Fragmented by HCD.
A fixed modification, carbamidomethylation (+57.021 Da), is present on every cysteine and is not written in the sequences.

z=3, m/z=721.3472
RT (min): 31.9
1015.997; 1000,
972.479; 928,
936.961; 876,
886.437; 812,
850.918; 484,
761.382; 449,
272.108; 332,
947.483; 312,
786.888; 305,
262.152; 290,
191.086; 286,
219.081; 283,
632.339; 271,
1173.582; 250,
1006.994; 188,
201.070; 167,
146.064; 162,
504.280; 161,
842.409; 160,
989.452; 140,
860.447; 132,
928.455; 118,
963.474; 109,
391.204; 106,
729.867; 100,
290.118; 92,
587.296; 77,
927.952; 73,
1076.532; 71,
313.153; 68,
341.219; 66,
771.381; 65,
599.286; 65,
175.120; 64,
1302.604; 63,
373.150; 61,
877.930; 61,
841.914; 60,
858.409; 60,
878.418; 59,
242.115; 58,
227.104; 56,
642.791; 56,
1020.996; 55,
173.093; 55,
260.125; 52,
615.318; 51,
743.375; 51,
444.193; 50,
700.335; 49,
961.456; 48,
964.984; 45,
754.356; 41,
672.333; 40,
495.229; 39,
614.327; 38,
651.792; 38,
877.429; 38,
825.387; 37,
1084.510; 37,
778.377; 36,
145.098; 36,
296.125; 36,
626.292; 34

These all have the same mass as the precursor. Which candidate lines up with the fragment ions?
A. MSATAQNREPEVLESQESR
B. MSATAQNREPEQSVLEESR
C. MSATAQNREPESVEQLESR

The answer is C.

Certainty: 99%
Fragment matches: 145.098 AT-CO internal | 173.093 AT internal | 175.120 y1 | 191.086 a2 | 201.070 b2-H2O | 219.081 b2 | 227.104 EP internal | 242.115 SAT-H2O internal | 260.125 SAT internal | 262.152 y2 | 272.108 b3-H2O | 290.118 b3 | 444.193 b5-H2O | 495.229 b9^2 | 504.280 y4 | 587.296 y10^2 | 614.327 y5-H2O | 615.318 y5-NH3 | 632.339 y5 | 642.791 b12-H2O^2 | 651.792 b12^2 | 729.867 y12^2 | 743.375 y6-H2O | 761.382 y6 | 778.377 y13-NH3^2 | 786.888 y13^2 | 841.914 y14-H2O^2 | 850.918 y14^2 | 860.447 y7 | 877.930 y15-NH3^2 | 886.437 y15^2 | 927.952 y16-H2O^2 | 928.455 y16-NH3^2 | 936.961 y16^2 | 947.483 y8 | 961.456 a9 | 963.474 y17-H2O^2 | 972.479 y17^2 | 989.452 b9 | 1006.994 y18-H2O^2 | 1015.997 y18^2 | 1076.532 y9 | 1173.582 y10